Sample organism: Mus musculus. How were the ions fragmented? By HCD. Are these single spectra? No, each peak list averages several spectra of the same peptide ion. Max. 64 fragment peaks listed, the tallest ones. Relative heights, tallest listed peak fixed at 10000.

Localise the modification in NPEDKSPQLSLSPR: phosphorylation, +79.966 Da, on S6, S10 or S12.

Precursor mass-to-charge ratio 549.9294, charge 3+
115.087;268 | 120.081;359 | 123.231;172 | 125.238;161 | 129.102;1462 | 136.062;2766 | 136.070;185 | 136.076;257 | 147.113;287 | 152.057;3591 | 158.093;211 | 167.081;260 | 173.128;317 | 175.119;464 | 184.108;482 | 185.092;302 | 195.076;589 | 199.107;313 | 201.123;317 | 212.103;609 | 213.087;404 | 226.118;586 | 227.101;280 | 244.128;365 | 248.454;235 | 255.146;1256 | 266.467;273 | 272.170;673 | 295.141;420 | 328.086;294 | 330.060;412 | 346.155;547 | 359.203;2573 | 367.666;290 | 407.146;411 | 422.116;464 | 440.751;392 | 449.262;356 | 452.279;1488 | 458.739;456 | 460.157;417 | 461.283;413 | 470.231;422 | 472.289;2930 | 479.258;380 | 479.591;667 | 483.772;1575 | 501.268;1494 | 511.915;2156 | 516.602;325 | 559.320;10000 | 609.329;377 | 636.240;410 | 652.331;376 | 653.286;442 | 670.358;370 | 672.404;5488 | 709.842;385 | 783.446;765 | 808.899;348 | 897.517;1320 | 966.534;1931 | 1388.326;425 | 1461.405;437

There is a fit between y5 at 559.320, y6 at 672.404 and y8 at 897.517 and S6, and none between y5 at 559.320, y6 at 672.404 and y8 at 897.517 and S10. Agreement with y4 at 472.289, y5 at 559.320 and y6 at 672.404 is found for S6 but not for S12. Localized to S6: NPEDKS(+79.97)PQLSLSPR.

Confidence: firm, 99%
Fragment assignments:
mz,ion
158.093,y1-NH3
167.081,internal SP-H2O
173.128,internal LS-CO
175.119,y1
184.108,a2
185.092,internal SP
195.076,b2-NH3
199.107,internal PE-CO
201.123,internal LS
212.103,b2
226.118,internal PQ
227.101,internal PE
244.128,internal DK
255.146,y2-NH3
272.170,y2
359.203,y3
440.751,y8-NH3^2
449.262,y8^2
470.231,internal PEDK
472.289,y4
483.772,y9-H3PO4^2
511.915,y13^3
559.320,y5
653.286,b6-H3PO4
672.404,y6
709.842,y12-H2O^2
897.517,y8
966.534,y9-H3PO4